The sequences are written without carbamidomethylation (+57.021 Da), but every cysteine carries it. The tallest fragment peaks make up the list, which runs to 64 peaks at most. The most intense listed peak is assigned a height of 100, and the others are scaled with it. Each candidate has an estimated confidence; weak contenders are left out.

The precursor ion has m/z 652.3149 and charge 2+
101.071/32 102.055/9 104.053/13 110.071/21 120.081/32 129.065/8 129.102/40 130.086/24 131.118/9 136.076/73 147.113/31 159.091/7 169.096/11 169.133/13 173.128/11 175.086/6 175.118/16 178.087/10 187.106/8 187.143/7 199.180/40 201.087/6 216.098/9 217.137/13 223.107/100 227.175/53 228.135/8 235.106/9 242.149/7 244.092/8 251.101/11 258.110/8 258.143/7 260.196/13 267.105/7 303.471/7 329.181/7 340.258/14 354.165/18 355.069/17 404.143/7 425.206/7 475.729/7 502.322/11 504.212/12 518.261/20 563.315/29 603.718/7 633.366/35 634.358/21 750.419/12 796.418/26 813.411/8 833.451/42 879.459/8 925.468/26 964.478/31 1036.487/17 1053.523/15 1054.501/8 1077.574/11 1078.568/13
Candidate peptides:
- SYQEYMELLK, 0.99
Modifications: none
Precursor error: -1.0 ppm
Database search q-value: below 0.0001
Source protein: tRNA(Met) cytidine acetate ligase (tmcAL, A0ABM5LW53)
Location: 289-298
Assignments: 101.071 [immonium Q], 102.055 [immonium E], 104.053 [immonium M], 129.102 [y1-H2O], 130.086 [y1-NH3], 136.076 [immonium Y], 147.113 [y1], 223.107 [a2], 251.101 [b2], 260.196 [y2], 502.322 [y4], 518.261 [y8-H2O++], 633.366 [y5], 796.418 [y6], 925.468 [y7], 1036.487 [y8-NH3], 1053.523 [y8]
Apparently also in the isolation window: LILMGAAAPAFTK (2+), giving 227.175 [b2], 340.258 [b3], 563.315 [y5], 634.358 [y6], 833.451 [y9], 1077.574 [y11]

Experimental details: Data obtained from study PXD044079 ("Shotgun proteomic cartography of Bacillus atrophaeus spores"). Species of origin: Bacillus atrophaeus ATCC 9372. Sample details: strain: ATCC 9372; material: spores; extract: SDS-PAGE single band, trypsin digest. Cleaved with trypsin. Acquisition was done on Q Exactive HF.